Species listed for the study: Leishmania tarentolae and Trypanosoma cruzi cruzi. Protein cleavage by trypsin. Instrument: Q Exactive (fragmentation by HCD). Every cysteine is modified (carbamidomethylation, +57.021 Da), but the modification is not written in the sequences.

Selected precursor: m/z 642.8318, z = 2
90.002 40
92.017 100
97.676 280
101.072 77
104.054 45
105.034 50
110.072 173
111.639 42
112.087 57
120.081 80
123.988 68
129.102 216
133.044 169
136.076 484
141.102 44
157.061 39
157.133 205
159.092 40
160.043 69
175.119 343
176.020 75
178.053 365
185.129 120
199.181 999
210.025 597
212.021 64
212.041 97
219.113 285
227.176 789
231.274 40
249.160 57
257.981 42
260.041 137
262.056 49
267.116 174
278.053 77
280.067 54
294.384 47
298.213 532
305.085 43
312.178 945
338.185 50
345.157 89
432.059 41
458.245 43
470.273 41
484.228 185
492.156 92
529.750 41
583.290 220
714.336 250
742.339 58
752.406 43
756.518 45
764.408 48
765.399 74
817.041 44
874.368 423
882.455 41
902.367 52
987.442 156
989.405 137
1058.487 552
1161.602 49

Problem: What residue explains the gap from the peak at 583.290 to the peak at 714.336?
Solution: Gap of 131.046 observed, consistent with residue mass 131.040 for methionine (M).

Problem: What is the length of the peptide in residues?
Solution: The peptide has 11 residues.

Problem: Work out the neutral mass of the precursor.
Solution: From (m/z − 1.00728) × 2 we get 1283.649 Da.

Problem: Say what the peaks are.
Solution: 175.119 -> y1 +R, 312.178 -> y2 +H, 484.228 -> y4 +GD, 583.290 -> y5 +V, 714.336 -> y6 +M, 874.368 -> y7 +C, 987.442 -> y8 +L, 1058.487 -> y9 +A, 529.750 -> y9^2, 227.176 -> b2 +II, 298.213 -> b3 +A, 199.181 -> a2, 157.133 -> internal-IA-CO, 185.129 -> internal-IA, 345.157 -> internal-ALC, 458.245 -> internal-IALC, 104.054 -> imm(M), 110.072 -> imm(H), 112.087 -> imm(R-NH3), 133.044 -> imm(C(cam))

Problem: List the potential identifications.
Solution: IIALCMVGDHR
How sure: 99%

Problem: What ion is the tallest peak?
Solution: The ion a2 gives the peak at m/z 199.181; it corresponds to the first 2 residues (II), charge 1+, minus CO.

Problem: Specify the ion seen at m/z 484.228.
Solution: What appears at m/z 484.228 is y4, namely the last 4 residues (GDHR), charge 1+.

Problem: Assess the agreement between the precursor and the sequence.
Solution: The calculated m/z comes out at 642.8312, for an error of +0.9 ppm.